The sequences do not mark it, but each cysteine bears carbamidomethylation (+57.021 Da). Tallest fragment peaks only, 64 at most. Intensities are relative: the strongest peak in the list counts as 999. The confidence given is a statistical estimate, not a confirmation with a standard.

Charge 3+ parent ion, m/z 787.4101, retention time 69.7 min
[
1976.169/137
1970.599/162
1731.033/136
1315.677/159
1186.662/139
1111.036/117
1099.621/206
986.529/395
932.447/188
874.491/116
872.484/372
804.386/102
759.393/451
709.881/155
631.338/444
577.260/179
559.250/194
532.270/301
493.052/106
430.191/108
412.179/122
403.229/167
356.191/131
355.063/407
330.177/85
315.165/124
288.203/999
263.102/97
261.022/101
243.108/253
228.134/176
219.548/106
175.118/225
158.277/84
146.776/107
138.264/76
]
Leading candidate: FDNSLINQIESLNIQVEDIR (99%)
Modified residues: none; Elemental formula: C102H166N28O36; Monoisotopic mass: 2359.2020 Da; Mass error: +2.8 ppm; Intensity explained: 71%; Protein: Lysyl oxidase homolog 2 (Loxl2, P58022); Protein positions: 171-190; Species: Mus musculus
Peak annotations: y(2) at 288.203 | y(6) at 759.393 | y(5) at 631.338 | y(8) at 986.529 | y(7) at 872.484 | y(4) at 532.270 | int NQ at 243.108 | y(1) at 175.118 | y(9) at 1099.621 | b(5)-H2O at 559.250 | b(8) at 932.447 | b(5) at 577.260 | int IN at 228.134 | y(3) at 403.229 | y(11) at 1315.677 | int INQ at 356.191 | int NSL at 315.165 | int DNSL at 430.191 | b(7) at 804.386 | b(2) at 263.102

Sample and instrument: The sample comes from Mus musculus. Digestion enzyme: trypsin. Tandem mass spectra were obtained on Q Exactive by means of HCD fragmentation.